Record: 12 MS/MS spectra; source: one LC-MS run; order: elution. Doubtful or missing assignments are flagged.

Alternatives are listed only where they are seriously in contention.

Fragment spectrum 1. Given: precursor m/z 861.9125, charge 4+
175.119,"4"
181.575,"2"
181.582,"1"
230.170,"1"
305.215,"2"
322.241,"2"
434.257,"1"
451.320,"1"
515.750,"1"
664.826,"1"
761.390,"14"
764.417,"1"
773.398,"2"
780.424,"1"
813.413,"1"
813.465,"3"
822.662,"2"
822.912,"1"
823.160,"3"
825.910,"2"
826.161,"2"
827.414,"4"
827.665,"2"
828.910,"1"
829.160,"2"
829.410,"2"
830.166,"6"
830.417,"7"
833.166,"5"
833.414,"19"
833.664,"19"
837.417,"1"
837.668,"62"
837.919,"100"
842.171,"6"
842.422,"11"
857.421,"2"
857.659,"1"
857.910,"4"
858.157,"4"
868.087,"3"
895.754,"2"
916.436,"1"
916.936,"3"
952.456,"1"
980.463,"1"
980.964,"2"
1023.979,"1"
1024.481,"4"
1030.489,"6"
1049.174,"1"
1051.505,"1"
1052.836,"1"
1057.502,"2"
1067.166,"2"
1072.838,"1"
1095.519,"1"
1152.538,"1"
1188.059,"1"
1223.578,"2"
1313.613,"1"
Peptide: [+304.2071]-ERSSRAANAAS[+79.9663]GAGGSSAAAGSRPGDGGSLGSGAR
Match confidence: 25%
Competing matches: [+304.2071]-ERS[+79.9663]SRAANAASGAGGSSAAAGSRPGDGGSLGSGAR (15%); [+304.2071]-ERSS[+79.9663]RAANAASGAGGSSAAAGSRPGDGGSLGSGAR (15%)
These differ only in where the modification sits.
Precursor neutral mass: 3443.621 Da
Identified fragments for the first candidate:
y9 761.390
y12 1030.489
parent-17^4 M+2 858.157
y1 175.119
parent-17^4 M+1 857.910
y24^2 M+1 980.964
b33^3 1067.166
cleaved tag 305.215
y22^2 916.436
b4 764.417
parent-98^4 837.417
parent-17^4 857.659
b1 434.257
y24^2 980.463
y15-17 1313.613
y12^2 515.750

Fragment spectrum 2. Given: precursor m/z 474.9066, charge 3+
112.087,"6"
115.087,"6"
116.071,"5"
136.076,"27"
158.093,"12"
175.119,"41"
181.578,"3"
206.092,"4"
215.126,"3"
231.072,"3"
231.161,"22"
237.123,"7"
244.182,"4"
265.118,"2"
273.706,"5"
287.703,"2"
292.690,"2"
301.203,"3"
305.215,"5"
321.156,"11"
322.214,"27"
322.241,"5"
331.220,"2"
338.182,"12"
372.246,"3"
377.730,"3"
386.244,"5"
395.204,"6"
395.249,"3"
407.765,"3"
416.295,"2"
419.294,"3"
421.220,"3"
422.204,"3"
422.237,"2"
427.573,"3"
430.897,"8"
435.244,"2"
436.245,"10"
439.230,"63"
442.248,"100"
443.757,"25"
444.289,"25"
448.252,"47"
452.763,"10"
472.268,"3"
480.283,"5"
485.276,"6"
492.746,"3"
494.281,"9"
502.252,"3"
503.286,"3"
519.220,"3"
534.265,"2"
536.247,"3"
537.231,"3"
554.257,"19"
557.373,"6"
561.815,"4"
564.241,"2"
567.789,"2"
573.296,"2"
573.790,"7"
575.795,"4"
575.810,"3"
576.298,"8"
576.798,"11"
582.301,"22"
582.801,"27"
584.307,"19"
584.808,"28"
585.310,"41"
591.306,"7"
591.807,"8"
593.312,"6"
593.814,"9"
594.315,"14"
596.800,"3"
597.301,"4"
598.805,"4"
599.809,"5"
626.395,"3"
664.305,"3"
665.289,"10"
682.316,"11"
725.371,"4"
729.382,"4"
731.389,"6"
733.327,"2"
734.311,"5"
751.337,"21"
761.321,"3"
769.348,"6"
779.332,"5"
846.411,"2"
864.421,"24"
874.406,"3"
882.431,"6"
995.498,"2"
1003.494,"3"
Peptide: [+304.2071]-RLS[+79.9663]QDTYR
Match confidence: 99%
Bonds covered: 7 of 7
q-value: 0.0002
Precursor neutral mass: 1421.698 Da
Stretches of unproven order: none
Identified fragments:
parent-98^3 442.248
y3 439.230
y1 175.119
b3-98^2 322.214
immonium Y 136.076
b5-98^2 443.757
y7-98 864.421
b1^2 231.161
y6-98 751.337
y4 554.257
y2 338.182
y1-17 158.093
y5 682.316
y2-17 321.156
y5-17 665.289
b6-98^2 494.281
internal TY-28 237.123
b2-17 557.373
immonium R-17 112.087
cleaved tag 305.215
b4-98^2 386.244
b5^2 492.746
y3-17 422.204
y4-17 537.231
y3-18 421.220
y5-18 664.305
y4-18 536.247
b7-98^2 575.810
internal TY 265.118
b2^2 287.703
b6-18^2 534.265

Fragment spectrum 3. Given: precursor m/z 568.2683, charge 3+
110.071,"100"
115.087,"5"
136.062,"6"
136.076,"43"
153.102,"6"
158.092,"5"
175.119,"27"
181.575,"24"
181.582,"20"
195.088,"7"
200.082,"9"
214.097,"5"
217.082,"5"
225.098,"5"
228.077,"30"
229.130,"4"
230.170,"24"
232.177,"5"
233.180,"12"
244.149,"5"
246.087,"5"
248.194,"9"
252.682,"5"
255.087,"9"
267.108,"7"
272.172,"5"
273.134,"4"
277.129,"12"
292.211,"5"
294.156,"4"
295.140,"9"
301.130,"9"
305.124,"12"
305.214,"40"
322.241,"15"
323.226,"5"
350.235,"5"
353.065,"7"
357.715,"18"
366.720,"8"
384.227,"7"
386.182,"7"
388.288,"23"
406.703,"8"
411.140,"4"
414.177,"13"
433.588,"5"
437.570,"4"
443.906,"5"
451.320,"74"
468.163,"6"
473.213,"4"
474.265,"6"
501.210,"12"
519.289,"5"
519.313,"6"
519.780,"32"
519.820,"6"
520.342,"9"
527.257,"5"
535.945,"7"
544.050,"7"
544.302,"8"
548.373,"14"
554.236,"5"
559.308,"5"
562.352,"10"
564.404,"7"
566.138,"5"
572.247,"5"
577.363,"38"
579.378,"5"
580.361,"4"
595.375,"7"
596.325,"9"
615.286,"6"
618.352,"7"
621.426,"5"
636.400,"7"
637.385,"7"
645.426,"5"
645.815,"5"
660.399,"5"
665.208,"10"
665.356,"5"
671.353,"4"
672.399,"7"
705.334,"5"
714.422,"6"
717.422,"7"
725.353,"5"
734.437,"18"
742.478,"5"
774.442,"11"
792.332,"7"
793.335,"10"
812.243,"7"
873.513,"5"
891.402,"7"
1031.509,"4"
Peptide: [+42.0106]-AYHSAYGVHGS[+79.9663]K[+304.2071]
Match confidence: 99%
Bonds covered: 6 of 11
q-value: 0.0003
Precursor neutral mass: 1701.783 Da
Stretches of unproven order: A1-H3, Y6-G7, H9-S11
Identified fragments:
immonium H 110.071
y1 451.320
immonium Y 136.076
cleaved tag 305.214
y3-98 577.363
y4-98^2 357.715
b3 414.177
b4 501.210
y2-98 520.342
y9-98^2 596.325
y4^2 406.703
a3 386.182
b8 891.402
b7 792.332
y4-98 714.422
b5-18 554.236
b5 572.247
y10-17^2 705.334
a4 473.213
internal GVH 294.156

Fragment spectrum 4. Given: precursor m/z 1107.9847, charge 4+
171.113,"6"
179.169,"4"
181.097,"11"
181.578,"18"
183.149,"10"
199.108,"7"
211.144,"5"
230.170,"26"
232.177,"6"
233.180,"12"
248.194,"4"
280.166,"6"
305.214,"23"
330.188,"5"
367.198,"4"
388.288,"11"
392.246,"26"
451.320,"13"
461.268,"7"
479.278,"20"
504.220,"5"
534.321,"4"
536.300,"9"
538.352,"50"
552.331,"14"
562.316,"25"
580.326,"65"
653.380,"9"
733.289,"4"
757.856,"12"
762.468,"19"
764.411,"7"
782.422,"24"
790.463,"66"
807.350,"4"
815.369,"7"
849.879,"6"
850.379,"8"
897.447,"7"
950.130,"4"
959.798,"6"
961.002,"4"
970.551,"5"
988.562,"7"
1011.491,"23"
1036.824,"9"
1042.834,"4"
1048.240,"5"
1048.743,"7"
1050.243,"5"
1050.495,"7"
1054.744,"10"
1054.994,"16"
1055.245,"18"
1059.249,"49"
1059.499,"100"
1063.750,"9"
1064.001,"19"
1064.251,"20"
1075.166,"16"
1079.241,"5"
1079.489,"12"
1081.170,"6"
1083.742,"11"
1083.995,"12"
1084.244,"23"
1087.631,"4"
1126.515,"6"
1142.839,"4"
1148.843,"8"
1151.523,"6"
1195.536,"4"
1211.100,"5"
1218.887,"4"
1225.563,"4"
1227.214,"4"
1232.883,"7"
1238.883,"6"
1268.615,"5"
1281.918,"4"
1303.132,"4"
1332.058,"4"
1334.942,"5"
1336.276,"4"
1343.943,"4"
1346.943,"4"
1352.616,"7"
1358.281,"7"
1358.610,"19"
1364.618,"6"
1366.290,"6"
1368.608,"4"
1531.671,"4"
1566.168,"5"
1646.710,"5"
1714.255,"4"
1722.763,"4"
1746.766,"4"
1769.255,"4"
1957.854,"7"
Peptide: [+304.2071]-SSTPLPTVS[+79.9663]SSAENTRQNGSNDSDRYS[+79.9663]DNDEDSK[+304.2071]
Match confidence: 30%
Competing matches: [+304.2071]-SSTPLPTVSS[+79.9663]SAENTRQNGSNDSDRYS[+79.9663]DNDEDSK[+304.2071] (15%); [+304.2071]-SSTPLPTVSSS[+79.9663]AENTRQNGSNDSDRYS[+79.9663]DNDEDSK[+304.2071] (15%); [+304.2071]-SSTPLPTVSSSAENTRQNGSNDS[+79.9663]DRYS[+79.9663]DNDEDSK[+304.2071] (15%)
These differ only in where the modification sits.
Precursor neutral mass: 4427.910 Da
Identified fragments for the first candidate:
b5 790.463
b3 580.326
y2 538.352
b1 392.246
b3-18 562.316
y4 782.422
y6 1011.491
cleaved tag 305.214
b2 479.278
y9-98 1358.610
a5 762.468
a3 552.331
y1 451.320
y10-98^2 757.856
y3 653.380
b7 988.562
y4-18 764.411
y5 897.447
b2-18 461.268
y11-98^2 815.369
y7 1126.515
b7-18 970.551
y8-98 1195.536
b8 1087.631

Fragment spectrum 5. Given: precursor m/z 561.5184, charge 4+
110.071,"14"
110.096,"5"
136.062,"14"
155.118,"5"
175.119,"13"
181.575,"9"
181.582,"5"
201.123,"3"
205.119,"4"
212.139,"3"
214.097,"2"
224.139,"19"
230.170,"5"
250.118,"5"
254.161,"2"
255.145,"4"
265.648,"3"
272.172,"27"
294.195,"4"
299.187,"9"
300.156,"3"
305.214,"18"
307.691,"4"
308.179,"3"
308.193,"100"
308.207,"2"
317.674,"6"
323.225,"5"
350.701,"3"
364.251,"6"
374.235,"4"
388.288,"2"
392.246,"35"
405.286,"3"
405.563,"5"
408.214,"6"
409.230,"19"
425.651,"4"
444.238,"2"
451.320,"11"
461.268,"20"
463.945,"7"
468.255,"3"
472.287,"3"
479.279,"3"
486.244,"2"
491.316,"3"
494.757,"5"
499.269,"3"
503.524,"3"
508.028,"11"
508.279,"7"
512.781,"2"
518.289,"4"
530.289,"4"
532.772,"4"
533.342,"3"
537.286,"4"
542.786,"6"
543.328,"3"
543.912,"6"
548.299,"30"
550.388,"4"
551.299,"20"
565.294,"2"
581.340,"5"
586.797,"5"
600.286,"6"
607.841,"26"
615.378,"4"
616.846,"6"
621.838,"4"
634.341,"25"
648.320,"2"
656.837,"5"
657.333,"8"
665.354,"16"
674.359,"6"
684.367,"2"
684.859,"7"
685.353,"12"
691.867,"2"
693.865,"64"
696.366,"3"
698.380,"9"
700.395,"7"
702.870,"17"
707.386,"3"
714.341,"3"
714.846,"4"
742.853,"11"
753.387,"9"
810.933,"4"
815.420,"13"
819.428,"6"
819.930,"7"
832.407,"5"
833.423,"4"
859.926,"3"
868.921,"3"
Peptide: [+304.2071]-SSS[+79.9663]LGDLLRES[+79.9663]PQHPR
Match confidence: 75%
Competing matches: [+304.2071]-SS[+79.9663]SLGDLLRES[+79.9663]PQHPR (20%)
These differ only in where the modification sits.
Precursor neutral mass: 2242.044 Da
Identified fragments for the first candidate:
y12-98^2 693.865
b1 392.246
b3-98 548.299
y2 272.172
y10-98^2 607.841
y5 634.341
y9-98^2 551.299
b2-18 461.268
y3 409.230
cleaved tag 305.214
y11-98^2 665.354
immonium H 110.071
y1 175.119
y12^2 742.853
a1 364.251
y9^2 600.286
y5^2 317.674
y7-98 832.407
y8-98^2 494.757
y4 537.286
y2-17 255.145
y3^2 205.119
y11^2 M+1 714.846
y11^2 714.341
b2 479.279
y2-18 254.161
y10-17^2 648.320

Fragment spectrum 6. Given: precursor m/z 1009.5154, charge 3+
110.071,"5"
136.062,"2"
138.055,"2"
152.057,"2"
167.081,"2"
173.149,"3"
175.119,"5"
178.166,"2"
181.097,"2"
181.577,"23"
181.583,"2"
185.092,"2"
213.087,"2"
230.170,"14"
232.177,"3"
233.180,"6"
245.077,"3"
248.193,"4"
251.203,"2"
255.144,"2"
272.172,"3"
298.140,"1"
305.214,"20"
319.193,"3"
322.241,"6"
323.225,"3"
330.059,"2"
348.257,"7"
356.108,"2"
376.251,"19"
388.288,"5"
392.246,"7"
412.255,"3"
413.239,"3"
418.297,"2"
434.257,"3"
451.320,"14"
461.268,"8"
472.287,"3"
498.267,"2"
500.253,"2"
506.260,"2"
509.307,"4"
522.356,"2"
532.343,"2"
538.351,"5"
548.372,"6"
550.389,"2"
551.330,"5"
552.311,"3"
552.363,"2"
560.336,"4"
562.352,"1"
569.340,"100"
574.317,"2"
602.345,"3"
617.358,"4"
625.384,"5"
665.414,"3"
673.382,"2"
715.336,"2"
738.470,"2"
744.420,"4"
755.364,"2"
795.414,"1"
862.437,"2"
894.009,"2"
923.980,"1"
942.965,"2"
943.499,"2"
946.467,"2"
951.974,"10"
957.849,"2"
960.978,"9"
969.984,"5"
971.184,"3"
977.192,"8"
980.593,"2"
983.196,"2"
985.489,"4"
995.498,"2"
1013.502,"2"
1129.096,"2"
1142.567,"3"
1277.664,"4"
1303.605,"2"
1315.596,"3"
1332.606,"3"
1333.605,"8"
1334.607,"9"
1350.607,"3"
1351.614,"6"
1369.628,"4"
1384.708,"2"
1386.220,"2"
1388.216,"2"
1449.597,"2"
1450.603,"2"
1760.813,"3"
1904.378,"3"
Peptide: [+304.2071]-APEAAVS[+79.9663]DDGK[+304.2071]SDDELLSSK[+304.2071]
Match confidence: 85%
Bonds covered: 10 of 19
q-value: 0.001
Precursor neutral mass: 3025.524 Da
Stretches of unproven order: P2-E3, V6-D9, G10-D14, E15-L16
Identified fragments:
cleaved tag 305.214
b1 376.251
y1 451.320
a1 348.257
y3 625.384
y2 538.351
b5 744.420
b9-98 1142.567
b3 602.345
b4 673.382
y4 738.470
y11^2 894.009
y6 980.593

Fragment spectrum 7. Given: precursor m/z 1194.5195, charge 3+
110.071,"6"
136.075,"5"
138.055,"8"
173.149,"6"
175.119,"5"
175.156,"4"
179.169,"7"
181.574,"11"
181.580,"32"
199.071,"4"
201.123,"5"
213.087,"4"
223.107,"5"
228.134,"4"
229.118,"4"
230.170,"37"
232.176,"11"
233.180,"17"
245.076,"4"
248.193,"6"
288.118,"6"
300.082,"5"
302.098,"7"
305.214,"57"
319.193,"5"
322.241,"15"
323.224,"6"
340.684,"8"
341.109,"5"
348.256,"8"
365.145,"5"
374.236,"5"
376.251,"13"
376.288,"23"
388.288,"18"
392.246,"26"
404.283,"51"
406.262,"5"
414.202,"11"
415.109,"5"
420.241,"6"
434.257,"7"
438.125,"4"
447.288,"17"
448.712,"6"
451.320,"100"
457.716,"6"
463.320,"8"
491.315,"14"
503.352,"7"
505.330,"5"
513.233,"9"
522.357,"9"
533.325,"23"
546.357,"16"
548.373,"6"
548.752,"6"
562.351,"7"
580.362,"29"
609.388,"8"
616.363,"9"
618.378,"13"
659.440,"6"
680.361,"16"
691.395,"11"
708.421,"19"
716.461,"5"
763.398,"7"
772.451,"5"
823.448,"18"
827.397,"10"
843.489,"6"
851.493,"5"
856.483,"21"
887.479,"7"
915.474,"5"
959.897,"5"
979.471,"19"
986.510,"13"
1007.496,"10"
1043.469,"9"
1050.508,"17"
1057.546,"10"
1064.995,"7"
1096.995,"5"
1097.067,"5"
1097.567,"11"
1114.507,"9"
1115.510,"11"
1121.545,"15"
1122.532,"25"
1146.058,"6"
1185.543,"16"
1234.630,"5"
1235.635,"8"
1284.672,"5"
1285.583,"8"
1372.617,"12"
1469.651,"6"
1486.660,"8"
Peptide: [+304.2071]-VEM[+15.9949]M[+15.9949]SEAALNGNGEDLNSYDS[+79.9663]DDQEK[+304.2071]
Match confidence: 99%
Bonds covered: 11 of 25
Precursor neutral mass: 3580.537 Da
Stretches of unproven order: S5-E6, L9-D22
Identified fragments:
y1 451.320
cleaved tag 305.214
b1 404.283
y2 580.362
y7-98 1122.532
b2 533.325
a1 376.288
y3 708.421
b6-64 979.471
y4 823.448
b7-64 1050.508
b8 1185.543
b3 680.361
b8-64 1121.545
y9-98 1372.617
y3-17 691.395
b7 M+1 1115.510
b4 827.397
y6-98 1007.496
b6 1043.469
b3-64 616.363
b7 1114.507
y10-98 1486.660
b9-64 M+1 1235.635
y8-98 1285.583
b4-64 763.398
y2-18 562.351
internal GED 302.098
internal SEA 288.118
immonium Y 136.075
b9-64 1234.630
a2 505.330
internal NSY 365.145

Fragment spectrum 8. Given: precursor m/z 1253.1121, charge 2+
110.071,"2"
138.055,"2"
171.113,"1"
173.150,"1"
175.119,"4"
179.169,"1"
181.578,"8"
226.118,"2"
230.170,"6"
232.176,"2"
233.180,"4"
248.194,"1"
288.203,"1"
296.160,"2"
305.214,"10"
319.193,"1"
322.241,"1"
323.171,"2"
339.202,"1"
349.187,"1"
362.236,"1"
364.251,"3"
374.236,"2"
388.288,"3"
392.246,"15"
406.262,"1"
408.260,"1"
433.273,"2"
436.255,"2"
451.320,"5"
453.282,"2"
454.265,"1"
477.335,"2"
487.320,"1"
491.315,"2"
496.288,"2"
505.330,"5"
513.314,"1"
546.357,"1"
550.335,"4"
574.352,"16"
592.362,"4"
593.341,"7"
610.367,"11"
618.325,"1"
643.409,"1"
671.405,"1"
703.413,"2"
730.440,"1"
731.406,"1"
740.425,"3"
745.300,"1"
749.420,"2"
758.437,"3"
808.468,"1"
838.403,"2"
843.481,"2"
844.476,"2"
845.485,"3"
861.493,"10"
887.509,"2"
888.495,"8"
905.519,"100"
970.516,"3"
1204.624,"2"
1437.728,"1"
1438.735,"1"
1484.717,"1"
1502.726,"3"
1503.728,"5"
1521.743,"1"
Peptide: [+304.2071]-SLS[+79.9663]PSPDSSTAADPPTPPQLR
Match confidence: 60%
Competing matches: [+304.2071]-SLSPS[+79.9663]PDSSTAADPPTPPQLR (35%)
These differ only in where the modification sits.
Precursor neutral mass: 2504.210 Da
Identified fragments for the first candidate:
y8 905.519
b3-98 574.352
b1 392.246
y5 610.367
cleaved tag 305.214
y8-17 888.495
y5-17 593.341
b2 505.330
b13-98 M+1 1503.728
y1 175.119
b5-98 758.437
a1 364.251
b13-98 1502.726
b7-98 970.516
a2 477.335
b5-18 838.403
internal PPQ 323.171
y8-18 887.509
internal PPQL 436.255
internal PQ 226.118
internal PPT 296.160
y4-17 496.288
internal PPTPPQ 618.325
y7 808.468
y14 M+1 1438.735
y14 1437.728
b4-98 671.405
b2-18 487.320
internal PQL 339.202
y2 288.203
y4 513.314

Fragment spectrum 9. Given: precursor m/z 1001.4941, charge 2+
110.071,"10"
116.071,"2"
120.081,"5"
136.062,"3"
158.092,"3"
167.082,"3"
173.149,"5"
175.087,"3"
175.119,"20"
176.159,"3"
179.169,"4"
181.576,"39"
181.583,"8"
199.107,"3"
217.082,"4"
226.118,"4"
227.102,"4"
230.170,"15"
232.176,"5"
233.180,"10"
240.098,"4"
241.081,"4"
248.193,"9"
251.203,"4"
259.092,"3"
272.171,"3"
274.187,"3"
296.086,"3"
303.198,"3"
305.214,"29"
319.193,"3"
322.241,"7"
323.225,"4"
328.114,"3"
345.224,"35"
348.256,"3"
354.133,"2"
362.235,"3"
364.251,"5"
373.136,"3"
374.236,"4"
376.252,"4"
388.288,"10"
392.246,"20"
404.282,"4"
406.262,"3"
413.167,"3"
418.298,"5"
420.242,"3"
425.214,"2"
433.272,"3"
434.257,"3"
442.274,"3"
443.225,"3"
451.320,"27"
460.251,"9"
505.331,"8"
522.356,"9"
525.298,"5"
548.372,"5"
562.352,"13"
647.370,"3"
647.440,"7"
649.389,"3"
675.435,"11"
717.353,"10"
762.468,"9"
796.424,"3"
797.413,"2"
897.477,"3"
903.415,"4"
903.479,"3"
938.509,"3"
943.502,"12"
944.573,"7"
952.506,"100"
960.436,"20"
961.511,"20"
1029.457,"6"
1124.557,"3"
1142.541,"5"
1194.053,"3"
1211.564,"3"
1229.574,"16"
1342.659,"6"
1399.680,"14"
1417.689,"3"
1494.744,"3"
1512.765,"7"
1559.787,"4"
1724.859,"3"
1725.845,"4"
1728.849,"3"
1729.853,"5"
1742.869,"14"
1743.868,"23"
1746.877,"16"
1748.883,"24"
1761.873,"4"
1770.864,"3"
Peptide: [+304.2071]-SLGLSLS[+79.9663]GGEQEDAVR
Match confidence: 99%
Bonds covered: 12 of 15
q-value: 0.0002
Precursor neutral mass: 2000.974 Da
Stretches of unproven order: L6-S7, G9-E10, Q11-E12
Identified fragments:
parent-98^2 952.506
y3 345.224
cleaved tag 305.214
y1 175.119
b1 392.246
y9 960.436
y12-98 1229.574
y14-98 1399.680
b3 562.352
b4 675.435
y6 717.353
b5 762.468
y4 460.251
b2 505.331
y15-98 1512.765
b7-98 944.573
a4 647.440
y10-98 1029.457
y13-98 1342.659
a1 364.251
y11-98 1142.541
b13-98 1559.787
y8 903.415
y2 274.187
internal QED 373.136
y1-17 158.092
y4-17 443.225

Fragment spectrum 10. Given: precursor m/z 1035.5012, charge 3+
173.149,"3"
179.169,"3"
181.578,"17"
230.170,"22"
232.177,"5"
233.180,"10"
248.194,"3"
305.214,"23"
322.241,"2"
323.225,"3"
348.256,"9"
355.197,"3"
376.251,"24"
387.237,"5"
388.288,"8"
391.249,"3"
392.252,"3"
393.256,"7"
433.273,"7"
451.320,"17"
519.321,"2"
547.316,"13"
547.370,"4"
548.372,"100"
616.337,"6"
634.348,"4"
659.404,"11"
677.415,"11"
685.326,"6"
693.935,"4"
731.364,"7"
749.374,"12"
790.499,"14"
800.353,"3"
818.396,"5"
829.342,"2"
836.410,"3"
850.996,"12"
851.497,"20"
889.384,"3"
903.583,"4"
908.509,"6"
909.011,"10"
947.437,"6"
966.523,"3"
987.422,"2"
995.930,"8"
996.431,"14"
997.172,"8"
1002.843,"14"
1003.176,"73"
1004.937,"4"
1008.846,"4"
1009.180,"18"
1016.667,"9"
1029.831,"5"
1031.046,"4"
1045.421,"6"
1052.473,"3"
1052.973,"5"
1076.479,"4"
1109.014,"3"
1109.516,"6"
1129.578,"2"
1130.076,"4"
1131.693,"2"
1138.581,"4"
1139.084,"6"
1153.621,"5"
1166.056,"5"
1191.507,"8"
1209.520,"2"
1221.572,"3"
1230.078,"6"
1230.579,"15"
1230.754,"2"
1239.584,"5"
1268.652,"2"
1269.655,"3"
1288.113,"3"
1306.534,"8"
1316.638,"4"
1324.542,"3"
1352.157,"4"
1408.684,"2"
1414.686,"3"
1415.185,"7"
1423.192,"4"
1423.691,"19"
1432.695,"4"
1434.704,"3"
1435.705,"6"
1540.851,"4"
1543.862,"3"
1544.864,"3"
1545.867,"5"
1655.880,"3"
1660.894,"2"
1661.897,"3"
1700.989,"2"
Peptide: [+304.2071]-AGNSDS[+79.9663]EEDDANERVDLILEPK[+304.2071]
Match confidence: 95%
Bonds covered: 17 of 21
Precursor neutral mass: 3103.482 Da
Stretches of unproven order: S6-E7, E8-D9, A11-E13
Identified fragments:
y2 548.372
b1 376.251
cleaved tag 305.214
y12^2 M+1 851.497
y1 451.320
b20-98^2 M+1 1230.579
parent-98^3 1002.843
y4 790.499
b16-98^2 M+1 996.431
b3 547.316
y12^2 850.996
b5 749.374
y3 677.415
y3-18 659.404
y13^2 M+1 909.011
a1 348.256
y6 1016.667
b9-98 1191.507
b16-98^2 995.930
b10-98 1306.534
b2 433.273
b5-18 731.364
b7-98 947.437
b4-18 616.337
y13^2 908.509
b20-98^2 1230.078
b18-98^2 M+1 1109.516
b7 1045.421
b17-98^2 M+1 1052.973
b6-98 818.396
parent-17^3 1029.831
y4-17^2 387.237
y5 903.583
y9^2 693.935
b8-98 1076.479
y17-98^2 M+1 1130.076
b4 634.348
b17-98^2 1052.473
b18-98^2 1109.014
y8 1230.754
y7 1131.693
y17-98^2 1129.578
a3 519.321
y12 1700.989

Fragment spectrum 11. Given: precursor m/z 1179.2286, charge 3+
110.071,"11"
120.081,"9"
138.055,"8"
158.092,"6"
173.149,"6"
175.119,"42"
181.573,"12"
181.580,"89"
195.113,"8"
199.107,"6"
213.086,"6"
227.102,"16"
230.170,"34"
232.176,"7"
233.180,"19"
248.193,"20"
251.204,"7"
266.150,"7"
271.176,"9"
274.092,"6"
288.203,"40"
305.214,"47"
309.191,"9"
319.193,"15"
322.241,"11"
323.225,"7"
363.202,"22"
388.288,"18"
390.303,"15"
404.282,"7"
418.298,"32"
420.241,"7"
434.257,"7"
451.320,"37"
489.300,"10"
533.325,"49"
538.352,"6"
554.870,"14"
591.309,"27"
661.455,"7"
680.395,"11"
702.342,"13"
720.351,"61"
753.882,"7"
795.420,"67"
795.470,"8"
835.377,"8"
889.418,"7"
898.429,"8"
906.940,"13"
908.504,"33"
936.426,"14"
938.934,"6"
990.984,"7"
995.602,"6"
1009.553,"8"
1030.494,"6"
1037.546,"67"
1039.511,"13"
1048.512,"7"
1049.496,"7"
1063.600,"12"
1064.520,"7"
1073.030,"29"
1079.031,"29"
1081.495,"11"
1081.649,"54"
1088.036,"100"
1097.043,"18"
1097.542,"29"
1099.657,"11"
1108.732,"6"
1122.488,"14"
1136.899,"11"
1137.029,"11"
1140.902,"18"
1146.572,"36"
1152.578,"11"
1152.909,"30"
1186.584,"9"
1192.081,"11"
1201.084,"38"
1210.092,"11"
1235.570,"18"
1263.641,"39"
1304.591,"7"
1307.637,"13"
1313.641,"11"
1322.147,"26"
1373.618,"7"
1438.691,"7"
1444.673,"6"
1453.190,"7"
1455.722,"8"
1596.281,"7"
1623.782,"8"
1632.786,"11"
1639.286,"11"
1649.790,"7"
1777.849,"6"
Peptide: [+304.2071]-LDFDLEPEPPPAPPRASS[+79.9663]LGETDESSELR
Match confidence: 90%
Competing matches: [+304.2071]-LDFDLEPEPPPAPPRAS[+79.9663]SLGETDESSELR (5%)
These differ only in where the modification sits.
Bonds covered: 15 of 28
Precursor neutral mass: 3534.664 Da
Stretches of unproven order: P7-E8, P9-S18, G20-E21, S25-E27
Identified fragments for the first candidate:
y21-98^2 1088.036
b4 795.420
b6 1037.546
y6 720.351
b2 533.325
cleaved tag 305.214
y1 175.119
y2 288.203
b8 1263.641
y23-98^2 1201.084
parent-98^3 1146.572
b5 908.504
b1 418.298
y5 591.309
y25-98^2 1322.147
internal PPPA 363.202
y11 1235.570
internal EP 227.102
a1 390.303
y10 1122.488
y8 936.426
y6-18 702.342
y20-98^2 1039.511
y17-98^2 906.940
b3 680.395
y21^2 1137.029
immonium F 120.081
y2-17 271.176
y7 835.377
internal PP 195.113
a6 1009.553
y12-98 1304.591
internal PPA 266.150
y19-98^2 990.984
y27-98^2 1453.190
internal EP-28 199.107
y1-17 158.092

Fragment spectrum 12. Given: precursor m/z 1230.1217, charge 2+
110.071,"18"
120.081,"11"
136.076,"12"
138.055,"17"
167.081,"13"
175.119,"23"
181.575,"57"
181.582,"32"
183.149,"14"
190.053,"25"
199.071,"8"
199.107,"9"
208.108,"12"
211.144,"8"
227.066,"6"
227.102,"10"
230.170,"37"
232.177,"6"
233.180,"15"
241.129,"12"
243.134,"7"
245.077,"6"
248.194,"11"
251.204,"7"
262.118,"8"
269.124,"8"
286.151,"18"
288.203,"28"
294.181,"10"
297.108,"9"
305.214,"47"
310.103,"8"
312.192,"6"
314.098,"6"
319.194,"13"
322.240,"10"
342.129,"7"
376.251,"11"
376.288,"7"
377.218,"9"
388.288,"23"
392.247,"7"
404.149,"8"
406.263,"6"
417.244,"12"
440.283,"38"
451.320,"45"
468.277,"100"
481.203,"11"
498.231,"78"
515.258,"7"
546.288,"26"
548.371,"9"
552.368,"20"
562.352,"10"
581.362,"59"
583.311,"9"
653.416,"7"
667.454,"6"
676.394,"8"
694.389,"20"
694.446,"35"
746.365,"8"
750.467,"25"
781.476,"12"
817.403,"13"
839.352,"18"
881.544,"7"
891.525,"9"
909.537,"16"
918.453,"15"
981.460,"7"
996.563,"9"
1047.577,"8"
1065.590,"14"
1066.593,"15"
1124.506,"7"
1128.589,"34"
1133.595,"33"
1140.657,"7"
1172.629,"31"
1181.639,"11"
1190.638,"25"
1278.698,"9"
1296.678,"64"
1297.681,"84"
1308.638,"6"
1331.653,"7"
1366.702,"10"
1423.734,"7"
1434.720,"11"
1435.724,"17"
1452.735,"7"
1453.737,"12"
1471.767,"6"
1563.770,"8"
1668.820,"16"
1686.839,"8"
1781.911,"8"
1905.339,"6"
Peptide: [+304.2071]-YLLSQSS[+79.9663]PAPLTAAEEELR
Match confidence: 98%
Bonds covered: 15 of 18
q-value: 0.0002
Precursor neutral mass: 2458.229 Da
Stretches of unproven order: P8-A9, P10-L11, A14-E15
Identified fragments:
b1 468.277
y12 M+1 1297.681
y12 1296.678
b2 581.362
cleaved tag 305.214
a1 440.283
b3 694.446
y10 1128.589
y2 288.203
y4 546.288
y1 175.119
b5 909.537
y8 918.453
b7-98 M+1 1066.593
b7-98 1065.590
y7 817.403
immonium Y 136.076
b4 781.476
y14-98 M+1 1453.737
y3 417.244
internal PLT-18 294.181
b5-18 891.525
internal PLTAAE 583.311
b6 996.563
y6 746.365
y14-98 1452.735
b9 1331.653
a5 881.544
internal PLT 312.192

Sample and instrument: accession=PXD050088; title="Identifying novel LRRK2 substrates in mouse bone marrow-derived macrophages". The sample material stems from Mus musculus. Sample conditions: material: bone marrow-derived macrophages. The protein sample was treated with trypsin for digestion. The spectra come from Orbitrap Eclipse, and fragmentation was by HCD.